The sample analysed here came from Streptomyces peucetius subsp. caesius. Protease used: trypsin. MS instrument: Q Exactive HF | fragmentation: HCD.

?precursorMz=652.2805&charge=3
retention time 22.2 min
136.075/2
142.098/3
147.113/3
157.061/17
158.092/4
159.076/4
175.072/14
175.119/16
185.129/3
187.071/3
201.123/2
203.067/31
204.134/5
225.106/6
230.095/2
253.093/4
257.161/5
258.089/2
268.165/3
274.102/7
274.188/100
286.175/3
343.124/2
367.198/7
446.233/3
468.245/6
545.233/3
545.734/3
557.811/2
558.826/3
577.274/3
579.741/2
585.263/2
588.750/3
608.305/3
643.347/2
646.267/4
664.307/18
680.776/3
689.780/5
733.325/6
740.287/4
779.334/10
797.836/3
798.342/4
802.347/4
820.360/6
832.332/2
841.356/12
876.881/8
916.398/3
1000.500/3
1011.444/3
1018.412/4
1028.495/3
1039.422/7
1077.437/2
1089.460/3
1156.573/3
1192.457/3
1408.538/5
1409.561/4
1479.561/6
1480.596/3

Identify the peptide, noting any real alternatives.
1) SDASEYRTEHDSMGDVR [0.99]

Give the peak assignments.
y2 at 274.188, b2 at 203.067, y6 at 664.307, y1 at 175.119, a2 at 175.072, y14^2 at 841.356, y7 at 779.334, y15^2 at 876.881, b9 at 1039.422, b3 at 274.102, y12^2 at 733.325, b12^2 at 689.780, y2-NH3 at 257.161, y13^2 M+1 at 798.342, int(AS) at 159.076, y1-NH3 at 158.092, b11^2 at 646.267, int(HD) at 253.093, y13^2 at 797.836, y5 at 577.274, y4 at 446.233, b10^2 at 588.750, b12-H2O^2 at 680.776, int(DA) at 187.071, y8 at 916.398, imm(Y) at 136.075, b10-H2O^2 at 579.741, b4-H2O at 343.124

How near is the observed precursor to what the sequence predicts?
The m/z calculates to 652.2780, so the error is +3.8 ppm.

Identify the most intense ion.
Peak m/z 274.188 -> y2: the last 2 residues (VR), charge 1+.

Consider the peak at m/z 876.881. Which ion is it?
Ion: y15^2. m/z: 876.881. Corresponds to the last 15 residues (ASEYRTEHDSMGDVR), charge 2+.